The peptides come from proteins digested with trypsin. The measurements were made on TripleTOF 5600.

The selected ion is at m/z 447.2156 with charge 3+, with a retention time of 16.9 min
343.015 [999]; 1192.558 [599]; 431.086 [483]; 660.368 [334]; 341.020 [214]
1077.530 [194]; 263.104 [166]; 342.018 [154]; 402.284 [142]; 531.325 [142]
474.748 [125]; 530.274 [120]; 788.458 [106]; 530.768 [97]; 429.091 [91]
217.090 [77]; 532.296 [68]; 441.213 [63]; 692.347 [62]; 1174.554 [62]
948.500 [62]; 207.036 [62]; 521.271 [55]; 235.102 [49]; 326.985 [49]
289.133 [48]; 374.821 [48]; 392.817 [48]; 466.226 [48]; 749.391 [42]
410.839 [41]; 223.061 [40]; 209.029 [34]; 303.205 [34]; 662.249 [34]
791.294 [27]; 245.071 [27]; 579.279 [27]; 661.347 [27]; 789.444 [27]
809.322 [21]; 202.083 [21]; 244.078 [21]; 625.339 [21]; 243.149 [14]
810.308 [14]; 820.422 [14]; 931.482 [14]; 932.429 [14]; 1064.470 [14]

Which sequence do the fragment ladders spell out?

A neutral mass of 1338.625 Da follows from the precursor at m/z 447.2156 with charge 3+.

With water plus a proton (19.018) as the starting point, the y ladder from the C-terminus reads:
y? 402.284: +383.266 = a gap that this step does not resolve
y? 531.325: +129.041 = E
y? 660.368: +129.043 = E
y? 788.458: +128.090 = K
y? 948.500: +160.042 = C(+57.02)
y? 1077.530: +129.030 = E
y? 1192.558: +115.028 = D
Last y ion to MH+: 147.07 = F

b series, read from the N-terminus, starting from a proton (1.007):
b2 263.104: +262.097 = a mass that would fit D + F, or M + M
b? 809.322: +546.218 = a gap that this step does not resolve

Combined: FDEC[+57.0215]KEE[gap 383.266]. These steps give only the mass of each gap.

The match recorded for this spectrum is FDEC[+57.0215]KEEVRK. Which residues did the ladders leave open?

The gap of 383.266 is VRK, calculated 383.264.
Its calculated mass is 1338.624 Da, and the precursor gives 1338.625.

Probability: 99%
Annotated peaks:
- 263.10: b2
- 289.13: C[+57.0215]K internal
- 402.28: y3
- 441.21: parent-H2O^3
- 474.75: y7^2
- 530.27: y8-H2O^2
- 530.77: y8-NH3^2
- 531.33: y4
- 660.37: y5
- 662.25: b5-H2O
- 788.46: y6
- 791.29: b6-H2O
- 809.32: b6
- 931.48: y7-NH3
- 948.50: y7
- 1077.53: y8
- 1174.55: y9-H2O
- 1192.56: y9